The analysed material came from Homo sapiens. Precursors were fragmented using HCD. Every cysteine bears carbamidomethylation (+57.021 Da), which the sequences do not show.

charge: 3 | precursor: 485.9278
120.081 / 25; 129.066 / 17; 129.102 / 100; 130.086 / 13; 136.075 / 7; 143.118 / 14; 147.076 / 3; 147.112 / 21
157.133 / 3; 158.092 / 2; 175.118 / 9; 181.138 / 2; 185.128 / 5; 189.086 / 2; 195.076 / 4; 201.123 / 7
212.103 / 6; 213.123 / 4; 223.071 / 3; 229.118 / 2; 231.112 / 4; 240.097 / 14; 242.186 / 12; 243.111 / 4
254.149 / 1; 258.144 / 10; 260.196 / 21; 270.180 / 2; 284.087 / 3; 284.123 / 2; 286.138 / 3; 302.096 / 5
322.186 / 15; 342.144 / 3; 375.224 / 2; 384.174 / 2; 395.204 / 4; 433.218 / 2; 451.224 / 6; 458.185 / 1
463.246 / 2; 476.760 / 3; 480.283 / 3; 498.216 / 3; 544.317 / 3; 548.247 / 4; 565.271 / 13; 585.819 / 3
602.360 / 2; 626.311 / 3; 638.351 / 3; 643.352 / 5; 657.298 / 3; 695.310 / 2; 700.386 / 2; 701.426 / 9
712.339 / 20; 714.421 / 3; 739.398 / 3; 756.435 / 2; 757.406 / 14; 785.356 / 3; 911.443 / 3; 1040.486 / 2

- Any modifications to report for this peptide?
  Yes. On the peptide: carbamylation on the N-terminus.

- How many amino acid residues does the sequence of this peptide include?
  Number of residues: 13.

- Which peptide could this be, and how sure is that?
  [Carbamyl]-LEGDLKGPEVDIK 99%

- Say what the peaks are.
  y1 147.112; y2 260.196; y3 375.224; y6 700.386; y7 757.406; y11²⁺ 585.819; b2 286.138; b4 458.185; y1-NH3 130.086; y2-H2O 242.186; y7-H2O 739.398; a1 129.102; a2 258.144; int. DL-CO 201.123; int. DL 229.118; int. EGD-H2O 284.087; int. GPE 284.123; int. EGD 302.096

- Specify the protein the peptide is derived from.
  Neuroblast differentiation-associated protein AHNAK (AHNAK, Q09666), residues 3568 to 3580.

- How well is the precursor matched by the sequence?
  -0.1 ppm, based on a calculated m/z of 485.9278.

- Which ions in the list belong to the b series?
  b2 and b4.